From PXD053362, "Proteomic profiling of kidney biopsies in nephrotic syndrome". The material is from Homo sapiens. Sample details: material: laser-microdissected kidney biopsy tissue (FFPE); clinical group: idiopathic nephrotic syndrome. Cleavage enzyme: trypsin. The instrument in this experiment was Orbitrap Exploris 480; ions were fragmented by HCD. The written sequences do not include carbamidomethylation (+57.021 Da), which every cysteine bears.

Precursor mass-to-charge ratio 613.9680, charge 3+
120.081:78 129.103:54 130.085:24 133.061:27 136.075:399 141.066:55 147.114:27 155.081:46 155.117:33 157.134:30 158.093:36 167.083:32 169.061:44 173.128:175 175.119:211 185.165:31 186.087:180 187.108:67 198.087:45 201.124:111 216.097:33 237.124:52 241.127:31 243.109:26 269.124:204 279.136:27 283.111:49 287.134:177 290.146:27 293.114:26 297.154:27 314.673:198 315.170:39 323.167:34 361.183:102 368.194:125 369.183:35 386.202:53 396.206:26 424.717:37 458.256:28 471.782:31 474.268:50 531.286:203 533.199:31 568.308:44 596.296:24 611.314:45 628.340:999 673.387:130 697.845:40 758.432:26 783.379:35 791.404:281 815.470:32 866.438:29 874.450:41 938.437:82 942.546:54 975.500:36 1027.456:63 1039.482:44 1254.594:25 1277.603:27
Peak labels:
175.12 → y1 +R
290.15 → y2 +D
361.18 → y3 +A
474.27 → y4 +I
531.29 → y5 +G
628.34 → y6 +P
314.67 → y6++
791.40 → y7 +Y
396.21 → y7++
938.44 → y8 +M(ox)
1039.48 → y9 +T
186.09 → b2 +AN
287.13 → b3 +T
386.20 → b4 +V
611.31 → y6-NH3
1277.60 → y13-CH4SO
169.06 → b2-NH3
269.12 → b3-H2O
368.19 → b4-H2O
568.31 → b6-H2O
158.09 → a2
155.08 → int PG
173.13 → int TV-CO
198.09 → int NT-H2O
201.12 → int TV
216.10 → int NT
136.08 → immonium Y
Proposed peptide: ANTVLSGGTTM(ox)YPGIADR
Assignment confidence: 0.99
Competing matches: n/a
Modifications: oxidation on M11 | Elemental formula: C77H126N22O28S | Share of listed intensity explained: 73% | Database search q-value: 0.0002 | Measured neutral mass: 1838.882 Da | Cleavage: one end was not made by the enzyme | Order not shown by the fragments: A1-N2, L5-T9